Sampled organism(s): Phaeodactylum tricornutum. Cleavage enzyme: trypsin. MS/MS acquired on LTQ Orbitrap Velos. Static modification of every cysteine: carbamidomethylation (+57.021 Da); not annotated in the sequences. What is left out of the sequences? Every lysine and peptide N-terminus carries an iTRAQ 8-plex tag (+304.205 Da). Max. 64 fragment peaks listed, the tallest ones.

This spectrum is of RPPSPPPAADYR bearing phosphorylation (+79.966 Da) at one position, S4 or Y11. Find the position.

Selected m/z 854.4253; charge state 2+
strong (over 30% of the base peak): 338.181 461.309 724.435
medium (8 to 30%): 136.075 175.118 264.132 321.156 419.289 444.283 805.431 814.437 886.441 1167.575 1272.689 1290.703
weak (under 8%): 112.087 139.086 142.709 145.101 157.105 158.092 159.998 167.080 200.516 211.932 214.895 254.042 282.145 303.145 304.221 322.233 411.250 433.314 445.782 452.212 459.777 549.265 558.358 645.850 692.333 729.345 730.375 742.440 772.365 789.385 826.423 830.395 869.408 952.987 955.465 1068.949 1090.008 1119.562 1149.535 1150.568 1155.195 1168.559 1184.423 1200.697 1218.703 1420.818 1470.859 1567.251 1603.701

The modification lies on S4, hence RPPS(ph)PPPAADYR. Compatible with y_2 at 338.181, y_7 at 789.385 and y_8 at 886.441: S4. Not compatible: Y11.

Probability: 0.99
Peak identities:
112.09 → immonium R-NH3
136.08 → immonium Y
158.09 → y_1-NH3
175.12 → y_1
321.16 → y_2-NH3
338.18 → y_2
433.31 → a_1
452.21 → int(PPAAD)
459.78 → b_6-H3PO4^2
461.31 → b_1
549.27 → int(PPPAAD)
558.36 → b_2
692.33 → y_6
724.44 → b_4-H3PO4
772.37 → y_7-NH3
789.39 → y_7
805.43 → precursor-H3PO4^2
869.41 → y_8-NH3
886.44 → y_8
955.47 → y_9-H3PO4
1167.58 → b_8-NH3
1272.69 → b_10-H3PO4